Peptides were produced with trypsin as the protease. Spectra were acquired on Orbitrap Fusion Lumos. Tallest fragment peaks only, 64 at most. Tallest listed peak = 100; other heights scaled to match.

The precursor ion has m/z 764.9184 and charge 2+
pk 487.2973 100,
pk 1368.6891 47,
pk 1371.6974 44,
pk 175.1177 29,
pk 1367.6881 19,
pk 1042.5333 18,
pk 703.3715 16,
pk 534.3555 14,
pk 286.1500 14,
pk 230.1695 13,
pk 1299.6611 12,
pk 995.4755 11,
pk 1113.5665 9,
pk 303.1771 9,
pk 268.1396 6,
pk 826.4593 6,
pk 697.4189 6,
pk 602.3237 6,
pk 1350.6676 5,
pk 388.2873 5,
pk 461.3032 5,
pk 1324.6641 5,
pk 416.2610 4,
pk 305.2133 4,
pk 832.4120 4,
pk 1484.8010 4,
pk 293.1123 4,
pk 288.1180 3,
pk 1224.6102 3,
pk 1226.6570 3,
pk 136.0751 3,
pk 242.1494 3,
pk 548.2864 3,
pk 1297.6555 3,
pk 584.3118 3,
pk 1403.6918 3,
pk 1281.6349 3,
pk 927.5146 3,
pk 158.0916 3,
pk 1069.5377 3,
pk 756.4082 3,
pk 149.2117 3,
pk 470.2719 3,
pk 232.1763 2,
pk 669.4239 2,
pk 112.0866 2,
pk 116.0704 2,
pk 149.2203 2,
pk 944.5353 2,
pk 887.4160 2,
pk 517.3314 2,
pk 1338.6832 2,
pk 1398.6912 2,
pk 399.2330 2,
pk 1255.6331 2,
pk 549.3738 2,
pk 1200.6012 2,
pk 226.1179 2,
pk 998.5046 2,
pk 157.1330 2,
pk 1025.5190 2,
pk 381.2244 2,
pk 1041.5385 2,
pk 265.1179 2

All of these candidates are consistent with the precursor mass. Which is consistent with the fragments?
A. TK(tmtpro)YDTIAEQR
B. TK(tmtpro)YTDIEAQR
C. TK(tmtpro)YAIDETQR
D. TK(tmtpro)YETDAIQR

Option D, TK(tmtpro)YETDAIQR.

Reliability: 99%
Marked peaks: {"imm. R-NH3": 112.0866, "imm. Y": 136.0751, "y1-NH3": 158.0916, "y1": 175.1177, "internal-IQ": 242.1494, "internal-YE-CO": 265.1179, "y2-NH3": 286.1500, "internal-TDA": 288.1180, "internal-YE": 293.1123, "y2": 303.1771, "whole tag": 305.2133, "y3-NH3": 399.2330, "y3": 416.2610, "y4-NH3": 470.2719, "y4": 487.2973, "b2-NH3": 517.3314, "b2": 534.3555, "b7-H2O^2": 548.2864, "y5-H2O": 584.3118, "y5": 602.3237, "a3": 669.4239, "b3": 697.4189, "y6": 703.3715, "prec-NH3^2": 756.4082, "b4": 826.4593, "y7": 832.4120, "b5": 927.5146, "y8": 995.4755, "b6": 1042.5333, "b7": 1113.5665, "b8": 1226.6570}